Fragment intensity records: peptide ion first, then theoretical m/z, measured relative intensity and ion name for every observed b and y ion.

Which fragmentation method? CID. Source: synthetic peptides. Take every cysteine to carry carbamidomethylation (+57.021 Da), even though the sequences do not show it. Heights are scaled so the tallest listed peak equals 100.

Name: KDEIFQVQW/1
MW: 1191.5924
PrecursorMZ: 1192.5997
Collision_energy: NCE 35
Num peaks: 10
373.172 2 b(3)
432.224 2 y(3)
486.256 8 b(4)
560.283 2 y(4)
633.324 13 b(5)
707.351 4 y(5)
761.383 23 b(6)
820.435 1 y(6)
860.451 100 b(7)
988.510 72 b(8)

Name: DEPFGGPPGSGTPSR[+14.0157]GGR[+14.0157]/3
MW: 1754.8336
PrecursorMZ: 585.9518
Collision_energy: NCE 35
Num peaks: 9
245.077 11 b(2)
546.219 22 b(5)
577.307 78 y(12)^2
603.241 11 b(6)
605.818 67 y(13)^2
634.329 100 y(14)^2
700.294 22 b(7)
707.863 33 y(15)^2
755.850 56 b(16)^2

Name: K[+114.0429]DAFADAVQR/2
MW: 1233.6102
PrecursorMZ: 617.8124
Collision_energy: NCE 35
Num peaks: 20
175.119 2 y(1)
303.178 12 y(2)
358.172 16 b(2)
402.246 12 y(3)
417.193 23 b(7)^2
429.209 17 b(3)
466.727 3 b(8)^2
473.283 31 y(4)
530.757 2 b(9)^2
576.278 20 b(4)
588.310 25 y(5)
647.315 12 b(5)
659.347 43 y(6)
762.342 18 b(6)
806.416 36 y(7)
833.379 100 b(7)
877.453 44 y(8)
932.447 27 b(8)
992.480 8 y(9)
1060.506 7 b(9)

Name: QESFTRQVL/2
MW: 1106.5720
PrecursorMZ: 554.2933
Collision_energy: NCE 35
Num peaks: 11
231.170 6 y(2)
258.108 11 b(2)
425.743 6 y(7)^2
439.212 17 b(7)^2
488.746 100 b(8)^2
515.330 17 y(4)
616.378 22 y(5)
749.358 6 b(6)
763.446 11 y(6)
850.478 28 y(7)
877.416 6 b(7)

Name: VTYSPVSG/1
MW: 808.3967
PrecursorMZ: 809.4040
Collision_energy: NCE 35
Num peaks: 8
359.193 100 y(4)
446.225 30 y(5)
451.219 12 b(4)
548.271 12 b(5)
609.288 23 y(6)
647.340 61 b(6)
710.336 3 y(7)
734.372 34 b(7)

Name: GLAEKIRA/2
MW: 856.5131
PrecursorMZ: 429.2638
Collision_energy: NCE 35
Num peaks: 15
171.113 17 b(2)
242.150 11 b(3)
244.171 3 y(4)^2
246.156 11 y(2)
308.692 6 y(5)^2
344.211 100 y(6)^2
359.240 30 y(3)
371.193 9 b(4)
384.740 25 b(7)^2
400.753 10 y(7)^2
487.335 39 y(4)
499.287 2 b(5)
612.372 4 b(6)
616.378 32 y(5)
687.415 40 y(6)